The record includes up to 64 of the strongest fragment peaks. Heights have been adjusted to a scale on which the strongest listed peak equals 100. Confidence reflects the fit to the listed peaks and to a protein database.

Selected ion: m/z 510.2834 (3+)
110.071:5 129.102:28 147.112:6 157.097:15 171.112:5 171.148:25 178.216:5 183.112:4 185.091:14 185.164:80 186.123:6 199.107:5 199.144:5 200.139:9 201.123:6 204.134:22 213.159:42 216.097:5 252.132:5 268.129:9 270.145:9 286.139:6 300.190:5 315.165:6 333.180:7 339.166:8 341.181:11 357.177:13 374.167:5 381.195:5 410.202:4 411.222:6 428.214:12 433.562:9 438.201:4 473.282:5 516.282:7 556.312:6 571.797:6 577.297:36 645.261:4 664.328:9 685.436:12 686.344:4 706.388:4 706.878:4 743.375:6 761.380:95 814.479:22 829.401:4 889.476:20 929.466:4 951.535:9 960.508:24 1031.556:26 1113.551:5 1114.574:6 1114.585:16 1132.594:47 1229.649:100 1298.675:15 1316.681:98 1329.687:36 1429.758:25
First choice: VLSPTAAKPSPFEGK (0.99)
Calculated monoisotopic mass: 1527.8297 Da
Intensity explained: 80%
Bond coverage: 13 of 14
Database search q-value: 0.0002
Measured neutral mass: 1527.828 Da
Residues whose order the peaks leave open: P11-F12
Assignments: 129.102 = y1-H2O, 147.112 = y1, 157.097 = SP-CO internal, 171.112 = PT-CO internal, 183.112 = LS-H2O internal, 185.091 = SP internal, 185.164 = a2, 186.123 = y2-H2O, 199.107 = PT internal, 200.139 = AK internal, 201.123 = LS internal, 204.134 = y2, 213.159 = b2, 252.132 = PTA-H2O internal, 268.129 = SPT-H2O internal, 270.145 = PTA internal, 286.139 = SPT internal, 300.190 = b3, 315.165 = y3-H2O, 333.180 = y3, 341.181 = PTAA internal, 357.177 = SPTA internal, 374.167 = PFE internal, 381.195 = y7++, 516.282 = y10++, 577.297 = y5, 664.328 = y6, 706.388 = y14-H2O++, 706.878 = y14-NH3++, 743.375 = y7-H2O, 761.380 = y7, 889.476 = y8, 960.508 = y9, 1031.556 = y10, 1114.585 = y11-H2O, 1132.594 = y11, 1229.649 = y12, 1298.675 = y13-H2O, 1316.681 = y13, 1429.758 = y14

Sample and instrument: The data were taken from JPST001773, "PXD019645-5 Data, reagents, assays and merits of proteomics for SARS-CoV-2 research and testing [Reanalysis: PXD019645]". Proteins were digested with trypsin. Acquired on Orbitrap Fusion Lumos.